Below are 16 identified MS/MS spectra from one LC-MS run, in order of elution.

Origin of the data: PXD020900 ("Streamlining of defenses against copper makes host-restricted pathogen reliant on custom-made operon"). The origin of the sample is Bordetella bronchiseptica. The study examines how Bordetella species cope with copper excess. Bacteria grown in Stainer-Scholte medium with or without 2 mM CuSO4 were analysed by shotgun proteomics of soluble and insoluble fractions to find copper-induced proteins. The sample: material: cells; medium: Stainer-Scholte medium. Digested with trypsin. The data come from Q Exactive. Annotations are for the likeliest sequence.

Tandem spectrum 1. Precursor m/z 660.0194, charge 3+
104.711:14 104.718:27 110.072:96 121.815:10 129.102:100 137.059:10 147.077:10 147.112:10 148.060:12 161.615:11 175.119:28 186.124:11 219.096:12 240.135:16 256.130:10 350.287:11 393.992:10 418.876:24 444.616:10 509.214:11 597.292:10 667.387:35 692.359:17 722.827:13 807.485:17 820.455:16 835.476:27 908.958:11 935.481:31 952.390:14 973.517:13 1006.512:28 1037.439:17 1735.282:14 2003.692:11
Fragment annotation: y1 +R 175.119; y6 692.359; y7 +K 820.455; y8 +D 935.481; y9 +A 1006.512; b7 667.387; b9 +PA 835.476; a9 807.485; APA internal 240.135; immonium H 110.072
Sequence: AARPSIAPAHADKESTSIR
Confidence: 90%
Mods: none
Chemical formula: C83H140N28O28
Protein's organism: Bordetella bronchiseptica
Measured neutral mass: 1977.036 Da
Order not fixed by the main ion series: A1-A7, P8-A9, E14-I18

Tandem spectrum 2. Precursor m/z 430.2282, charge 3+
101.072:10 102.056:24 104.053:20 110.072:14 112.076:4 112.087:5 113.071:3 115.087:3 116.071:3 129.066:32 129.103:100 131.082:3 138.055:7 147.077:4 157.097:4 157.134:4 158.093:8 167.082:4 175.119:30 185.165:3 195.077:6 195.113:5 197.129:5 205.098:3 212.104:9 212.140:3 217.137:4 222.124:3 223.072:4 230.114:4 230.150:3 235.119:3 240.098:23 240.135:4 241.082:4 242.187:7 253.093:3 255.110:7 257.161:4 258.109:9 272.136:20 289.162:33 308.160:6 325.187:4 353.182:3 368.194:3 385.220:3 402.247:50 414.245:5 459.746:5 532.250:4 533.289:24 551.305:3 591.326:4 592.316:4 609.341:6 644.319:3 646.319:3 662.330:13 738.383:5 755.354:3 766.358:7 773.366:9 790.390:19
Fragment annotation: y1 +R 175.119; y2 +N 289.162; y3 +I 402.247; y4 +M 533.289; y5 +E 662.330; y6 +Q 790.390; y7(2+) +K 459.746; b2 +EQ 258.109; y1-NH3 158.093; y2-NH3 272.136; y3-NH3 385.220; y5-H2O 644.319; y6-NH3 773.366; b2-H2O 240.098; b2-NH3 241.082; b3-H2O 353.182; b5-H2O 609.341; b6-H2O 738.383; a1 102.056; a2 230.114; IK internal 242.187; KQ internal 257.161; immonium Q 101.072; immonium M 104.053; immonium R-NH3 112.087
Sequence: EQIKQEMINR
Confidence: 99%
Mods: none
Chemical formula: C53H93N17O18S
Protein's organism: Bordetella bronchiseptica
Measured neutral mass: 1287.663 Da
Order not fixed by the main ion series: E1-Q2

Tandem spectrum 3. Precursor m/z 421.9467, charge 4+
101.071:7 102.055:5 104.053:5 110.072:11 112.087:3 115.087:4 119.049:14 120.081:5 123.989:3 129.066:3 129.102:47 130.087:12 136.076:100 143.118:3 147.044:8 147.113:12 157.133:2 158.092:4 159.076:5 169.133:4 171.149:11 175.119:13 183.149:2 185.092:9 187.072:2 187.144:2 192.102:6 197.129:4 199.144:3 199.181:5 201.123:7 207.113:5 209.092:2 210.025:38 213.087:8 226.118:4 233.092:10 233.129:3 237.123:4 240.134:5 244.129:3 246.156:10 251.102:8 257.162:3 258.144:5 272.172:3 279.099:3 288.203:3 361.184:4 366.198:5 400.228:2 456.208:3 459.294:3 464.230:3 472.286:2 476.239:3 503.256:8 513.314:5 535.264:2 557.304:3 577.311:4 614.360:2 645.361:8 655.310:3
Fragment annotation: y1 +K 147.113; y7(2+) 476.239; y10(2+) +DKD 655.310; b2 +YD 279.099; y1-H2O 129.102; y1-NH3 130.087; y2-H2O 257.162; y2-NH3 258.144; a2 251.102; DPDK internal 456.208; immonium Q 101.071; immonium E 102.055; immonium M 104.053; immonium R-NH3 112.087; immonium Y 136.076
Sequence: YDPDKDERPYMQK
Confidence: 90%
Mods: none
Chemical formula: C73H109N19O25S
Protein's organism: Bordetella bronchiseptica
Measured neutral mass: 1683.758 Da
Order not fixed by the main ion series: Y1-D2, D4-D6, E7-Q12

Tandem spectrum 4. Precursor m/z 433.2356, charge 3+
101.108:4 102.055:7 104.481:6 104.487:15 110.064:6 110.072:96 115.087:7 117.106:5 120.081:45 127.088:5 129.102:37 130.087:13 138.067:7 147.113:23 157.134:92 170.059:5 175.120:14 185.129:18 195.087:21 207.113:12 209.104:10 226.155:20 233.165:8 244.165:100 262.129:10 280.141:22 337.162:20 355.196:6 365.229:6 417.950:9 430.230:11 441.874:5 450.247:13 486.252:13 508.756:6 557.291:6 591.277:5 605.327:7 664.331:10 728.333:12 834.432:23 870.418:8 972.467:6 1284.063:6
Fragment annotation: y1 +K 147.113; y2 +P 244.165; y4 +GE 430.230; y6 +SF 664.331; y8 +GI 834.432; y9(2+) +H 486.252; y11(2+) +AA 557.291; b2 +AL 185.129; y1-H2O 129.102; y1-NH3 130.087; y2-H2O 226.155; y3-H2O 355.196; a2 157.134; HG internal 195.087; AH internal 209.104; AAH internal 280.141; AAHG internal 337.162; immonium K 101.108; immonium E 102.055; immonium H 110.072; immonium F 120.081
Sequence: ALAAHGISFGEPK
Confidence: 99%
Mods: none
Chemical formula: C59H92N16O17
Protein's organism: Bordetella bronchiseptica
Measured neutral mass: 1296.685 Da
Order not fixed by the main ion series: A1-L2, G6-I7, S8-F9, G10-E11

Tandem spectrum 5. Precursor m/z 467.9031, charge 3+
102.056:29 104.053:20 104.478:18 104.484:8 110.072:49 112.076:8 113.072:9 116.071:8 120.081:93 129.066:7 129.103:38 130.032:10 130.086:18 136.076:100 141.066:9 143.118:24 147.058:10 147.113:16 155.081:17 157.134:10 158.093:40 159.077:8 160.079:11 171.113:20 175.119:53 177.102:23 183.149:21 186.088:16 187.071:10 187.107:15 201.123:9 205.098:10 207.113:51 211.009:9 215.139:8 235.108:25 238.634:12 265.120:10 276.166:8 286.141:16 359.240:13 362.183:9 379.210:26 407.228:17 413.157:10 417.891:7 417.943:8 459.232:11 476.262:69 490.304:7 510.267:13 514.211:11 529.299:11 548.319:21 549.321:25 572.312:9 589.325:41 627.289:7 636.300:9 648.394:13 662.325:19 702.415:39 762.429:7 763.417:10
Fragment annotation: y1 +R 175.119; y3 +GF 379.210; y4 +P 476.262; y4(2+) 238.634; y6 +GE 662.325; b3 +M(ox)QH 413.157; b4 +T 514.211; b5 +L 627.289; y1-NH3 158.093; y3-NH3 362.183; y4-NH3 459.232; immonium E 102.056; immonium M 104.053; immonium H 110.072; immonium F 120.081
Sequence: M(ox)QHTLLGEPGFR
Confidence: 99%
Mods: oxidation on M1
Chemical formula: C61H96N18O18S
Protein's organism: Bordetella bronchiseptica
Measured neutral mass: 1400.687 Da
Order not fixed by the main ion series: M1-H3, G7-E8, G10-F11

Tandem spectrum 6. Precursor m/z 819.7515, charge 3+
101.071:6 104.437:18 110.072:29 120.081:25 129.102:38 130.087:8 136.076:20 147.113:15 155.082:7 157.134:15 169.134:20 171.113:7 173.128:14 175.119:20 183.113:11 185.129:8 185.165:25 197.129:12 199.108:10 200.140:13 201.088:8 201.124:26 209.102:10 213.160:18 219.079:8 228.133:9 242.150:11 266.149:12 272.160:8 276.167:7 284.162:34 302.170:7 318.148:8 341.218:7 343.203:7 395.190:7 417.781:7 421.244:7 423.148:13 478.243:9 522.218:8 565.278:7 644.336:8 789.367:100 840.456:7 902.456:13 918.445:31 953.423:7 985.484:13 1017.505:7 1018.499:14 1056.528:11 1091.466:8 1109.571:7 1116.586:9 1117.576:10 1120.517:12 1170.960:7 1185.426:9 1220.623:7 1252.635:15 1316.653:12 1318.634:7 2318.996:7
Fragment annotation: y1 +R 175.119; y2 +T 276.167; y7 789.367; y7(2+) 395.190; y8 +I 902.456; y10 +AM(ox) 1120.517; y12 +PV 1316.653; b2 +IS 201.124; b3 +T 302.170; y9-CH4SO 985.484; y10-CH4SO 1056.528; b2-H2O 183.113; b3-H2O 284.162; b12-H2O 1220.623; a2 173.128; VAM(ox) internal 318.148; PTHAA internal 478.243; PTHAAS internal 565.278; immonium H 110.072; immonium F 120.081
Sequence: ISTFPTHAASKPVAM(ox)IPNC(cam)AATR
Confidence: 90%
Mods: oxidation on M15 and carbamidomethylation on C19
Chemical formula: C106H173N31O32S2
Protein's organism: Bordetella bronchiseptica
Measured neutral mass: 2456.233 Da
Order not fixed by the main ion series: I1-S2, F4-K11, P12-V13, A14-M15, P17-A21

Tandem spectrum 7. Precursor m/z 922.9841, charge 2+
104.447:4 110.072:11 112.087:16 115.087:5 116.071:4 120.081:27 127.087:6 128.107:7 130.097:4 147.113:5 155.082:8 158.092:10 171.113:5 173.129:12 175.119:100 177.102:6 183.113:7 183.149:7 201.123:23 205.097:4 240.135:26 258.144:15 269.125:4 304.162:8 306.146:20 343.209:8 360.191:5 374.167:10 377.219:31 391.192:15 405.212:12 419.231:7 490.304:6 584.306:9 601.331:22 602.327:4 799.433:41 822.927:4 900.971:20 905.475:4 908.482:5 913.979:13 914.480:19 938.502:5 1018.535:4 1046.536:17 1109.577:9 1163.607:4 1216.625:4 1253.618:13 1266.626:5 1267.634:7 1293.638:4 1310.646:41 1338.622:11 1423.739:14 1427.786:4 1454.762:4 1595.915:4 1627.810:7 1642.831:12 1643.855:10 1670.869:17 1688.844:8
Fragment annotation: y1 +R 175.119; y2 +E 304.162; y3 +S 391.192; y5 +PI 601.331; y7 +PT 799.433; y16(2+) 822.927; b2 +VT 201.123; b3 +G 258.144; b4 +F 405.212; b11 1046.536; b15 1454.762; b17 +SE 1670.869; y1-NH3 158.092; y3-NH3 374.167; y5-NH3 584.306; y8-NH3 938.502; y10-NH3 1109.577; y12-NH3 1253.618; y13-NH3 1310.646; y14-NH3 1423.739; y16-NH3 1627.810; b2-H2O 183.113; b3-H2O 240.135; a2 173.129; a4 377.219; p-H2O(2+) 913.979; p-NH3(2+) 914.480; LG internal 171.113; GF-CO internal 177.102; GF internal 205.097; TGF internal 306.146; TGFL internal 419.231; immonium R-NH3 112.087; immonium F 120.081
Sequence: VTGFLGGSGNRPTPISER
Confidence: 90%
Mods: none
Chemical formula: C79H129N25O26
Protein's organism: Bordetella bronchiseptica
Measured neutral mass: 1843.954 Da
Order not fixed by the main ion series: V1-T2, L5-R11, P12-T13, P14-I15

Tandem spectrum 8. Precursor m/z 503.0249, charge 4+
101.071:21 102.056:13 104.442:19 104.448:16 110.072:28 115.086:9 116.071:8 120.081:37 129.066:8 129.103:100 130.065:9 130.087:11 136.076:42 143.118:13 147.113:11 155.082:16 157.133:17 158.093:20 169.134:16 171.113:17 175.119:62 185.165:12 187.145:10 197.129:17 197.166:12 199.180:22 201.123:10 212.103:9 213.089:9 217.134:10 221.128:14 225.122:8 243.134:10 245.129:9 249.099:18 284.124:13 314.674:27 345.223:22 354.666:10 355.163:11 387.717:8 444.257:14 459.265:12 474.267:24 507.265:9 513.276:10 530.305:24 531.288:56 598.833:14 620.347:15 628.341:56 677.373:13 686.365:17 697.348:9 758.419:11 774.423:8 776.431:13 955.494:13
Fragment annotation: y1 +R 175.119; y3 +AV 345.223; y4 +E 474.267; y5 +G 531.288; y6 +P 628.341; y6(2+) 314.674; b10(2+) 598.833; y1-NH3 158.093; y5-H2O 513.276; PGE internal 284.124; PGEA internal 355.163; immonium E 102.056
Sequence: KLELVIRDDNANPGEAVR
Confidence: 90%
Mods: none
Chemical formula: C85H145N27O29
Protein's organism: Bordetella bronchiseptica
Measured neutral mass: 2008.070 Da
Order not fixed by the main ion series: K1-N10, A11-N12, A16-V17

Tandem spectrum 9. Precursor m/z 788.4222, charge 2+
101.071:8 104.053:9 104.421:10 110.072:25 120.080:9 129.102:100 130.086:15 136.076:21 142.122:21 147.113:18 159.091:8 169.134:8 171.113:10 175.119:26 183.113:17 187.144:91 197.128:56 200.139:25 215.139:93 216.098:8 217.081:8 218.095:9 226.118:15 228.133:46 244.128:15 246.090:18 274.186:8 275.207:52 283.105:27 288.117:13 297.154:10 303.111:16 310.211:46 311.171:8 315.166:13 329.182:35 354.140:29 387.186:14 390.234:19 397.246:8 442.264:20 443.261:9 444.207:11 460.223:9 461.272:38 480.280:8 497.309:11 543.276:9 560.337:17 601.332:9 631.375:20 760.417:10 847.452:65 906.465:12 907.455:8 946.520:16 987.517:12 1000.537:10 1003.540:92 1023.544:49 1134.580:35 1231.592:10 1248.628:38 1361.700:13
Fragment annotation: y1 +K 147.113; y2 +K 275.207; y3 +D 390.234; y4 +A 461.272; y5 +V 560.337; y6 +A 631.375; y7 +E 760.417; y8 +S 847.452; y9 +V 946.520; y10 +G 1003.540; y11 +M 1134.580; y12 +N 1248.628; y13 +L 1361.700; b2 +IT 215.139; b4 +LN 442.264; y1-H2O 129.102; y1-NH3 130.086; y4-H2O 443.261; y12-NH3 1231.592; b2-H2O 197.128; b3-H2O 310.211; a2 187.144; AV internal 171.113; LN-CO internal 200.139; SE internal 217.081; NM-CO internal 218.095; LN internal 228.133; DK internal 244.128; NM internal 246.090; SEA internal 288.117; NMG internal 303.111; TLN-H2O internal 311.171; ADK internal 315.166; TLN internal 329.182; VSEA internal 387.186; TLNM internal 460.223; immonium M 104.053
Sequence: ITLNMGVSEAVADKK
Confidence: 99%
Mods: none
Chemical formula: C67H118N18O23S
Protein's organism: Bordetella bronchiseptica
Measured neutral mass: 1574.830 Da
Order not fixed by the main ion series: I1-T2

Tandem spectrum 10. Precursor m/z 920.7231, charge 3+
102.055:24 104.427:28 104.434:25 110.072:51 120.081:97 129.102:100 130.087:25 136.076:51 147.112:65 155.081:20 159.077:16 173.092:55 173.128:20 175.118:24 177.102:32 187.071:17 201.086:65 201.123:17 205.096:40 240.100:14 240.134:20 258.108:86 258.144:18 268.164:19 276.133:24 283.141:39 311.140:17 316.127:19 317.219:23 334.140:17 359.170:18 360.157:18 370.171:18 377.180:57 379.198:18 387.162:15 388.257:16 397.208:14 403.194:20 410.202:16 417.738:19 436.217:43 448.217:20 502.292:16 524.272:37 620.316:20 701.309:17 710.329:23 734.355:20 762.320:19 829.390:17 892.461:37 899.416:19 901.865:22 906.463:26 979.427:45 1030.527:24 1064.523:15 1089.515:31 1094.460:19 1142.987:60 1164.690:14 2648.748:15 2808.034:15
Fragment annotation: y1 +K 147.112; y4 +TFE 524.272; y6 +AD 710.329; y9 +GPD 979.427; y16(2+) 901.865; y21(2+) 1094.460; y22(2+) +P 1142.987; b2 +AE 201.086; b3 +G 258.108; y1-H2O 129.102; y1-NH3 130.087; y2-H2O 258.144; b3-H2O 240.100; b4-H2O 387.162; a2 173.092; GFA internal 276.133; APGG internal 283.141; EGF-H2O internal 316.127; EGF internal 334.140; PGGAS internal 370.171; immonium E 102.055; immonium H 110.072; immonium F 120.081
Sequence: AEGFAPGGASLHNC(cam)MSGHGPDADTFEK
Confidence: 90%
Mods: carbamidomethylation on C14
Chemical formula: C116H170N34O41S2
Protein's organism: Bordetella bronchiseptica
Measured neutral mass: 2759.147 Da
Order not fixed by the main ion series: A1-E2, F4-A5, G7-L11, H12-H18, G19-D21, A22-D23, T24-E26

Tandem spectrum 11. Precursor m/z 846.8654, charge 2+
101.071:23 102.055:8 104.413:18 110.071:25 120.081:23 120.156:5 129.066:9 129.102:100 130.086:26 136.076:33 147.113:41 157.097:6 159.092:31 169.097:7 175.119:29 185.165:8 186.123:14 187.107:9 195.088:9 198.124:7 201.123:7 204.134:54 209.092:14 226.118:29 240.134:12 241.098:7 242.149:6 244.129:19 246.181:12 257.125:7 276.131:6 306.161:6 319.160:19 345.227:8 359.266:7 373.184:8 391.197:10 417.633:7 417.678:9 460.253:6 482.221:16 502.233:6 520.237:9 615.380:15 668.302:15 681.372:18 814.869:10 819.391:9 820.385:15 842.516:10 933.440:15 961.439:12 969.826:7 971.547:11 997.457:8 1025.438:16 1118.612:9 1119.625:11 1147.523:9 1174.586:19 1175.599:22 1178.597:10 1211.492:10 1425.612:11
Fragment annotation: y1 +K 147.113; y2 +G 204.134; y3 +D 319.160; y4 +Y 482.221; y5 +W 668.302; b9 1025.438; y1-H2O 129.102; y1-NH3 130.086; y2-H2O 186.123; y2-NH3 187.107; b9-CH4SO 961.439; b12-CH4SO 1425.612; p-CH4SO(2+) 814.869; immonium F 120.081; immonium Y 136.076; immonium W 159.092
Sequence: SM(ox)SDRDGFIWYDGK
Confidence: 90%
Mods: oxidation on M2
Chemical formula: C74H105N19O25S
Protein's organism: Bordetella bronchiseptica
Measured neutral mass: 1691.716 Da
Order not fixed by the main ion series: S1-I9

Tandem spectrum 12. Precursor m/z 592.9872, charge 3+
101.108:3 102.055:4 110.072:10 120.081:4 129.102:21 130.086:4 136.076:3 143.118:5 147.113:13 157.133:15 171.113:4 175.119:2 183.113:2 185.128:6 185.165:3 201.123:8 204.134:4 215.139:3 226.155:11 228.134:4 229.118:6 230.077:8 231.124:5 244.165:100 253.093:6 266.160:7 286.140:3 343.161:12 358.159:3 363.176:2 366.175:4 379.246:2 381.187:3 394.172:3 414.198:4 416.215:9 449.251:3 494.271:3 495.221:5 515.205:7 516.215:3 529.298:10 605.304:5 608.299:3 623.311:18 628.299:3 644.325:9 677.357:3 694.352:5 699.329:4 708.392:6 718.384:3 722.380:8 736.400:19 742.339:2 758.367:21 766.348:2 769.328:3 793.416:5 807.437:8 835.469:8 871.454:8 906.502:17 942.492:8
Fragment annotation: y1 +K 147.113; y2 +P 244.165; y4 +GD 416.215; y5 +L 529.298; y6 +D 644.325; y7 +N 758.367; y8 +I 871.454; y9 +A 942.492; b2 +KH 266.160; b3 +D 381.187; b4 +I 494.271; b5 +E 623.311; b6 +I 736.400; b7 +V 835.469; b8 +A 906.502; y1-H2O 129.102; y1-NH3 130.086; y2-H2O 226.155; b3-H2O 363.176; b5-H2O 605.304; b6-H2O 718.384; a1 101.108; VA-CO internal 143.118; AI-CO internal 157.133; VA internal 171.113; AI internal 185.128; DI-CO internal 201.123; IN internal 228.134; DI internal 229.118; ND internal 230.077; HD internal 253.093; DLG internal 286.140; IND internal 343.161; DIE internal 358.159; HDI internal 366.175; AIND internal 414.198; HDIE internal 495.221; immonium E 102.055; immonium H 110.072
Sequence: KHDIEIVAINDLGDPK
Confidence: 99%
Mods: none
Chemical formula: C78H129N21O26
Protein's organism: Bordetella bronchiseptica
Measured neutral mass: 1775.940 Da
Order not fixed by the main ion series: K1-H2, G13-D14

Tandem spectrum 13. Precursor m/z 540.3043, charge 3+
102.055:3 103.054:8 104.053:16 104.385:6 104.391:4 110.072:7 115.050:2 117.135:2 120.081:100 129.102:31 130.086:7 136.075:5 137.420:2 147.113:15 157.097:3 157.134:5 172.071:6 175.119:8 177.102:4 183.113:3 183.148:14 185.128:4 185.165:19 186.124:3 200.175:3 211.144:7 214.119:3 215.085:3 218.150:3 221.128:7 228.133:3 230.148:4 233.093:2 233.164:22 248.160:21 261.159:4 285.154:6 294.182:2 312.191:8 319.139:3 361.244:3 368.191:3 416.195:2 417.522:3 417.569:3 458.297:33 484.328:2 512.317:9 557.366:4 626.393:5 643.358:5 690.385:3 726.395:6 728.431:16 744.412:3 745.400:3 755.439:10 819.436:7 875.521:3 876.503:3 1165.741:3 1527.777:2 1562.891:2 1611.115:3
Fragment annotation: y1 +K 147.113; y2 +T 248.160; y3 +I 361.244; y4 +P 458.297; y5 +V 557.366; y7 +GN 728.431; b6 512.317; b7 +M 643.358; b8 +T 744.412; y1-H2O 129.102; y1-NH3 130.086; y2-H2O 230.148; b2-NH3 211.144; b8-H2O 726.395; a2 200.175; VG internal 157.097; GN internal 172.071; NV-CO internal 186.124; NV internal 214.119; VGA internal 228.133; GVGA internal 285.154; PIT-H2O internal 294.182; PIT internal 312.191; FGN internal 319.139; GNVP internal 368.191; immonium M 104.053; immonium F 120.081
Sequence: KVGVGAMTFGNVPITK
Confidence: 99%
Mods: none
Chemical formula: C73H123N19O20S
Protein's organism: Bordetella bronchiseptica
Measured neutral mass: 1617.891 Da
Order not fixed by the main ion series: K1-A6, G10-N11

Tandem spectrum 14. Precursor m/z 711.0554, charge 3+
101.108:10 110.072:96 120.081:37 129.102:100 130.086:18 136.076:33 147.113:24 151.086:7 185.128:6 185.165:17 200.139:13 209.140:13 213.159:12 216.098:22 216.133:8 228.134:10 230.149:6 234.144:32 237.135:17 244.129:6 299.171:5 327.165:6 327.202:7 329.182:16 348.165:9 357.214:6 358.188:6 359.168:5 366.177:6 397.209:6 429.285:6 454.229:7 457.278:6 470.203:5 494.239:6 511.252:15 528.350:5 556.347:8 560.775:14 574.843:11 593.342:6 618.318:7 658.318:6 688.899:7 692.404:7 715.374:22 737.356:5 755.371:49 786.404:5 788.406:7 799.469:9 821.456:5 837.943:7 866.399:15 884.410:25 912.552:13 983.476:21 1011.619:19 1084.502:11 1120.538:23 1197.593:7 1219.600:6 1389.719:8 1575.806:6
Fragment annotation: y1 +K 147.113; y2 +S 234.144; y3 +Y 397.209; y4 +G 454.229; y5 +G 511.252; y6 +F 658.318; y7 +P 755.371; y8 +E 884.410; y9 +V 983.476; y10 +H 1120.538; y10(2+) 560.775; y11 +V 1219.600; y13 +GL 1389.719; y15 +SV 1575.806; y15(2+) 788.406; y16(2+) +V 837.943; b2 +KT 230.149; b4 +NL 457.278; b5 +V 556.347; b8 +SVG 799.469; b9 +L 912.552; b10 +V 1011.619; b11(2+) +H 574.843; b13(2+) +VE 688.899; y1-H2O 129.102; y1-NH3 130.086; y2-H2O 216.133; y7-H2O 737.356; y8-H2O 866.399; b3-NH3 327.165; a1 101.108; a4 429.285; a5 528.350; LV-CO internal 185.165; NL-CO internal 200.139; VH-CO internal 209.140; LV internal 213.159; TN internal 216.098; NL internal 228.134; VH internal 237.135; SVG internal 244.129; NLV internal 327.202; TNL internal 329.182; HVE-H2O internal 348.165; SVGL internal 357.214; HVE internal 366.177; immonium H 110.072; immonium F 120.081; immonium Y 136.076
Sequence: KTNLVSVGLVHVEPFGGYSK
Confidence: 99%
Mods: none
Chemical formula: C98H155N25O28
Protein's organism: Bordetella bronchiseptica
Measured neutral mass: 2130.144 Da
Order not fixed by the main ion series: K1-T2, N3-L4, S6-V7

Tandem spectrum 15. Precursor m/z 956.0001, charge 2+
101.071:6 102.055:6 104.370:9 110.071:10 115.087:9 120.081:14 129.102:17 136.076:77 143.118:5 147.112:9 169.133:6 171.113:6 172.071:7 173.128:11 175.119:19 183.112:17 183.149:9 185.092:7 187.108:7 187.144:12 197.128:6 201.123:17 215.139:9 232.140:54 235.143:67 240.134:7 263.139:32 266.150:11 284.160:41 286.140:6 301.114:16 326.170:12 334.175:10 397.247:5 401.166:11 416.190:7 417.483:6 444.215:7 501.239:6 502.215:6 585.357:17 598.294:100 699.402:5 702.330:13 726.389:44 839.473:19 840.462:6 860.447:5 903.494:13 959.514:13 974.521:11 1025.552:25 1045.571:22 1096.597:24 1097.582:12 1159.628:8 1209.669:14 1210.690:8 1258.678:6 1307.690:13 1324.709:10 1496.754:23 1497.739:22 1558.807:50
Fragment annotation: y1 +R 175.119; y2 +G 232.140; y4 +PD 444.215; y5 +G 501.239; y6 +P 598.294; y7 +K 726.389; y8 +I 839.473; y9 +W 1025.552; y10 +A 1096.597; y11 +I 1209.669; y12 +D 1324.709; y14 +GD 1496.754; b2 +VT 201.123; b7 702.330; b2-H2O 183.112; b3-H2O 284.160; b4-H2O 397.247; a2 173.128; IG-CO internal 143.118; IG internal 171.113; TI-CO internal 187.144; TI-H2O internal 197.128; TI internal 215.139; IGD internal 286.140; IGDD internal 401.166
Sequence: VTTIGDDIAWIKPGPDGR
Confidence: 99%
Mods: none
Chemical formula: C85H135N23O27
Protein's organism: Bordetella bronchiseptica
Measured neutral mass: 1909.986 Da
Order not fixed by the main ion series: V1-T2, T3-I4, G5-D6, P15-D16

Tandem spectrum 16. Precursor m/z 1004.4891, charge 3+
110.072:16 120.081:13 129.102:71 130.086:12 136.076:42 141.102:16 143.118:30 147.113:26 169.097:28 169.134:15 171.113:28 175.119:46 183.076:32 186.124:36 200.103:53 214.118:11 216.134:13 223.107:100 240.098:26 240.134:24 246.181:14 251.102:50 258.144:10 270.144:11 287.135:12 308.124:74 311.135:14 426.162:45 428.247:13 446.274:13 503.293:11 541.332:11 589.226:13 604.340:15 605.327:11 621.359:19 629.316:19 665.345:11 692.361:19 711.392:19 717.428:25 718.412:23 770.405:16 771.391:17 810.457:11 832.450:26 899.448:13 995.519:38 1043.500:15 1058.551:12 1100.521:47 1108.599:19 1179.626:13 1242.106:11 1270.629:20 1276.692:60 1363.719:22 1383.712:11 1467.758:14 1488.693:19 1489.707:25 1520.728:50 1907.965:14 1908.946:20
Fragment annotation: y1 +R 175.119; y4 +SLQ 503.293; y5 +T 604.340; y6 +L 717.428; y7 +D 832.450; y8 +Y 995.519; y9 +L 1108.599; y10 +A 1179.626; y11 +P 1276.692; y12 +S 1363.719; y17 1907.965; b2 +AQ 200.103; b3 +S 287.135; b2-NH3 183.076; immonium Y 136.076
Sequence: AQSGSVTEESKPSTQMSPALYDLTSLQR
Confidence: 90%
Mods: none
Chemical formula: C126H207N35O48S
Protein's organism: Bordetella bronchiseptica
Measured neutral mass: 3010.445 Da
Order not fixed by the main ion series: A1-Q2, G4-K11, P12-M16, S25-Q27